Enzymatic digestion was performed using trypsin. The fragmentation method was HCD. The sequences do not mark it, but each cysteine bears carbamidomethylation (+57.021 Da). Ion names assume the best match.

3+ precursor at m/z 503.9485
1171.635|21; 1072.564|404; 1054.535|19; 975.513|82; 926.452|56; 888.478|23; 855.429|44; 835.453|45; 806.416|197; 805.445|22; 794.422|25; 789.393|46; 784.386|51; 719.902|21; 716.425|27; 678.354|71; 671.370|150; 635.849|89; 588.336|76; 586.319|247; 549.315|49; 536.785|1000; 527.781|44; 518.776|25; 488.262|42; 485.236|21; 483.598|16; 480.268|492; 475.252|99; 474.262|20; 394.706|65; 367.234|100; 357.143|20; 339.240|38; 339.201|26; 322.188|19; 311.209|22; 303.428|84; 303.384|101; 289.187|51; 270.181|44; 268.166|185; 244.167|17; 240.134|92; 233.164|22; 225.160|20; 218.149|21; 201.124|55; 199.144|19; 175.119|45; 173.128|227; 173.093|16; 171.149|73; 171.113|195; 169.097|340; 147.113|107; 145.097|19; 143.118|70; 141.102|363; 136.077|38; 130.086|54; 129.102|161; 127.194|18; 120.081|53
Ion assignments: 147.113 -> y1, 218.149 -> y2, 289.187 -> y3, 145.097 -> y3^2, 475.252 -> y5, 588.336 -> y6, 716.425 -> y7, 888.478 -> y9, 975.513 -> y10, 488.262 -> y10^2, 1072.564 -> y11, 536.785 -> y11^2, 1171.635 -> y12, 586.319 -> y12^2, 635.849 -> y13^2, 671.370 -> y14^2, 719.902 -> y15^2, 480.268 -> y15^3, 169.097 -> b2, 240.134 -> b3, 339.201 -> b4, 129.102 -> y1-18, 130.086 -> y1-17, 201.124 -> y2-17, 527.781 -> y11-18^2, 141.102 -> a2, 311.209 -> a4, 143.118 -> internal AV-28, 171.113 -> internal AV, 171.149 -> internal VV-28, 199.144 -> internal VV, 268.166 -> internal PAV, 270.181 -> internal AVV, 357.143 -> internal PSGD, 367.234 -> internal PAVV, 485.236 -> internal PSGDK
Match: APAVVPSGDKIGEAAK 0.99
Modifications: none
Formula: C66H112N18O22
Calculated mass: 1508.8199 Da
Order not fixed by the main ion series: G8-D9, G12-E13